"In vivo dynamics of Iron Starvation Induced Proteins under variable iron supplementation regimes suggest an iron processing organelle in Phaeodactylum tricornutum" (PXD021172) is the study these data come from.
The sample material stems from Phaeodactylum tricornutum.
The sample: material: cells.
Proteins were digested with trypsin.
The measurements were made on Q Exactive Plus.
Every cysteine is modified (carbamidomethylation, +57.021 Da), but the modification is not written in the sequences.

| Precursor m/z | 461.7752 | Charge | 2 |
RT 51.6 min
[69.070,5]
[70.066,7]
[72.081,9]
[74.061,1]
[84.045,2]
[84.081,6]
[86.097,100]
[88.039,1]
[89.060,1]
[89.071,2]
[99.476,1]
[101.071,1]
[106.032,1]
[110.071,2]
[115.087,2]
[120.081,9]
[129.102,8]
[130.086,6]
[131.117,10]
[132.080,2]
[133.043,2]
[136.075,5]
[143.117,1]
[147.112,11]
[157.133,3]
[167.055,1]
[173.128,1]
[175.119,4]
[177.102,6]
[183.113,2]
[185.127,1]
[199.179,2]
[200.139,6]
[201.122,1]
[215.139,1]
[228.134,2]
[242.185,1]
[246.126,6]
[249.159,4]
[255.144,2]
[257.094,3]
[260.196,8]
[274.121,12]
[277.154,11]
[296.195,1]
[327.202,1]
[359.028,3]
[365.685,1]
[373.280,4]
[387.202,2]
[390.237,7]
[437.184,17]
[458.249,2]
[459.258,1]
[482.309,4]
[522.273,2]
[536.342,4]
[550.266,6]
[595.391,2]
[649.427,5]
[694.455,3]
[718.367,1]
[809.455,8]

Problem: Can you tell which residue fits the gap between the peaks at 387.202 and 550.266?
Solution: A difference of 163.064 is observed; it matches tyrosine (Y), residue mass 163.063.

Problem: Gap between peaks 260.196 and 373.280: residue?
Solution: Difference 113.084, in line with leucine or isoleucine (L/I) (residue mass 113.084).

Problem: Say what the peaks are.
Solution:
y(1)	147.11
y(2)	260.20
y(3)	373.28
y(4)	536.34
y(5)	649.43
y(6)	809.46
b(2)	274.12
b(3)	387.20
b(4)	550.27
y(1)-H2O	129.10
y(1)-NH3	130.09
y(2)-H2O	242.19
a(2)	246.13
a(4)	522.27
int(LY-CO)	249.16
int(LY)	277.15
int(LYL)	390.24
int(CLY)	437.18
immonium K-NH3	84.08
immonium L/I	86.10
immonium C(cam)	133.04
immonium Y	136.08

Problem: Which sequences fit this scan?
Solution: ICLYLIK
Certainty: 99%

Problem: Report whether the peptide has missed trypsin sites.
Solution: Count: 0.

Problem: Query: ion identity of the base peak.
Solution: m/z 86.097 represents immonium L/I, namely the immonium ion of leucine or isoleucine.